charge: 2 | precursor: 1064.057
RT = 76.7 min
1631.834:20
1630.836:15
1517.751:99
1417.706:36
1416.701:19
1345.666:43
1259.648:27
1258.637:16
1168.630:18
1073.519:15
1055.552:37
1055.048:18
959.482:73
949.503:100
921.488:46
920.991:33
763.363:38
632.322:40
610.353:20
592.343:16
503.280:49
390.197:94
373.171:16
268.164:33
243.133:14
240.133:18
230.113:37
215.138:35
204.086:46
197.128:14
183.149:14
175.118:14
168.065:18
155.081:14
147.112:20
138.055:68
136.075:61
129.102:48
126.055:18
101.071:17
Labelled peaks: 147.112 = y(1)+; 390.197 = y(3)+; 503.280 = y(4)+; 632.322 = y(5)+; 763.363 = y(6)+; 959.482 = y(8)+; 1073.519 = y(9)+; 1258.637 = y(11)+; 1345.666 = y(12)+; 1416.701 = y(13)+; 1517.751 = y(14)+; 1630.836 = y(15)+; 920.991 = y(17)++; 949.503 = y(18)++; 230.113 = b(2)+; 610.353 = b(6)+; 1168.630 = b(12)+; 129.102 = y(1)-H2O+; 373.171 = y(3)-NH3+; 592.343 = b(6)-H2O+; 1055.048 = prec-H2O++; 155.081 = int GP; 197.128 = int PV; 215.138 = int LT; 243.133 = int EL; 268.164 = int GPI; 101.071 = imm(Q); 921.488 = y(17)++ M+1; 1055.552 = prec-H2O++ M+1; 1631.834 = y(15)+ M+1
Possible sequences:
  TQGPILTASGKNPVMELNEK: 0.99
Mods: none
Elemental formula: C91H155N25O31S
Calculated monoisotopic mass: 2126.1042 Da
Explained intensity: 77%
Protein match: Spermatid perinuclear RNA-binding protein (STRBP, Q96SI9)
Location: 502-521
Protein's organism: Homo sapiens
Residues whose order the peaks leave open: T1-Q2, P4-I5, G10-K11, P13-V14, N18-E19

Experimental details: Species of origin: Homo sapiens. Cell proteome digests analysed on a Q Exactive Plus, either as one unfractionated run or after strong cation exchange (SCX) peptide fractionation. Experimental condition: method: strong cation exchange fractionation; extract: strong cation exchange peptide fraction; fraction: SCX fraction 4. Digest: trypsin. Peptides were fragmented with HCD.